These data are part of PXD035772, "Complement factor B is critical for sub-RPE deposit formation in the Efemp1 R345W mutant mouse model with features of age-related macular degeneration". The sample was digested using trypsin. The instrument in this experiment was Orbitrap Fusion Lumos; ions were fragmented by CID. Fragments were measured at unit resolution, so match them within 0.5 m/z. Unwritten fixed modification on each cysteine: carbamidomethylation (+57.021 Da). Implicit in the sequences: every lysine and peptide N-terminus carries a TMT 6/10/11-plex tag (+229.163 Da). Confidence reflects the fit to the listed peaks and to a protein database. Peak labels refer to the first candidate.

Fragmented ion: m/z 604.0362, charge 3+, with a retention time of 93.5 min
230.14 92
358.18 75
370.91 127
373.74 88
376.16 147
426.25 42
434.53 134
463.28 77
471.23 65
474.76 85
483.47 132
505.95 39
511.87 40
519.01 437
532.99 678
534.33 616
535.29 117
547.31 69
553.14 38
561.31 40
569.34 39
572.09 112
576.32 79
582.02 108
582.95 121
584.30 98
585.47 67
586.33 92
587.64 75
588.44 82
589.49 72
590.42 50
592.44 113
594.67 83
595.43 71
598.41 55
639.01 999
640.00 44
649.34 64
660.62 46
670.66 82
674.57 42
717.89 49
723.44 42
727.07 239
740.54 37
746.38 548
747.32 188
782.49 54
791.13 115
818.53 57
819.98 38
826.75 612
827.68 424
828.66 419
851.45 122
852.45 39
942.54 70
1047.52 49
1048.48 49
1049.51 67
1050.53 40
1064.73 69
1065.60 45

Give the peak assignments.
b4 2+ = 370.91, y5 2+ = 373.74, y1 = 376.16, y2 = 463.28, b2 = 471.23, b6-NH3 2+ or b6-H2O 2+ = 474.76, b6 2+ = 483.47, b7 2+ = 532.99, y3 = 534.33, y3 M+1 = 535.29, b3 = 584.30, b9 2+ = 639.01, y4 = 649.34, y10 2+ = 670.66, b10 2+ = 674.57, b4-NH3 = 723.44, y11 2+ = 727.07, b4 = 740.54, y5 = 746.38, y5 M+1 = 747.32, b5-NH3 = 851.45, b5-NH3 M+1 = 852.45, y7 = 942.54, b7 = 1064.73, b7 M+1 = 1065.60

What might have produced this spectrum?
{"QLLRQPVPDASK": "very high"}

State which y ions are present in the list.
y1, y2, y3, y4, y5, y7, y10 and y11.

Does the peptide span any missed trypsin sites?
Yes: after R4 (1 in all).

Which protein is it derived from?
PDZ and LIM domain protein 7 (Pdlim7, Q3TJD7), residues 134 to 145.

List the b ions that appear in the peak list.
b2, b3, b4, b6, b7, b9 and b10.